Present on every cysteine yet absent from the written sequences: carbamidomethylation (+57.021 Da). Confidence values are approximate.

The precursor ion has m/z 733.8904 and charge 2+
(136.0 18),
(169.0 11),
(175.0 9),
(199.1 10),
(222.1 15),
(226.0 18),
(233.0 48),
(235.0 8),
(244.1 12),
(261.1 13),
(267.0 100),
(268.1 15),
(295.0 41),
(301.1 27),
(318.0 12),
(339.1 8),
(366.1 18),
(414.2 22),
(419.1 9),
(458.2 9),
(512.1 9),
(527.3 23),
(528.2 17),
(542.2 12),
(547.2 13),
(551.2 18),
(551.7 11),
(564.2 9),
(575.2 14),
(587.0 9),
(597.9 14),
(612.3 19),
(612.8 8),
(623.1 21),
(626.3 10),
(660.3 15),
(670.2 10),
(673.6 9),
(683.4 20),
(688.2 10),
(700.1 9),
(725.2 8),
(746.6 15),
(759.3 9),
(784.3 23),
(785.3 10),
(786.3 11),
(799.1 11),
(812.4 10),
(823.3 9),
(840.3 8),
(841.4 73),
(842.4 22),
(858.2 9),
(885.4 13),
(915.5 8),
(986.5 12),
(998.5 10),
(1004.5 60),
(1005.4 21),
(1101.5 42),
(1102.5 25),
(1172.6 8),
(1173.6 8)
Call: MYAPYGTGVLIGPK
Estimated confidence: secure, 99%
PTMs: none | Precursor mass error: +1.6 ppm | Explained intensity: 56% | Protein match: Aminotransferase, class V (Tery_0201, Q119Y4) | Residues: 240-253
Matched peaks:
* 244.1 = y2+
* 301.1 = y3+
* 414.2 = y4+
* 527.3 = y5+
* 683.4 = y7+
* 841.4 = y9+
* 1004.5 = y10+
* 1101.5 = y11+
* 551.2 = y11++
* 1172.6 = y12+
* 587.0 = y12++
* 295.0 = b2+
* 366.1 = b3+
* 226.0 = y2-H2O+
* 986.5 = y10-H2O+
* 267.0 = a2+
* 626.3 = b5+ or y6+
* 784.3 = y8+ or b7+
* 823.3 = b8-H2O+ or y9-H2O+
* 136.0 = imm Y
* 842.4 = y9+ M+1
* 1005.4 = y10+ M+1
* 1102.5 = y11+ M+1

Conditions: Source organism: Trichodesmium erythraeum IMS101. Protease: trypsin. Data acquired on Orbitrap Fusion. Fragment tolerance: 0.5 m/z.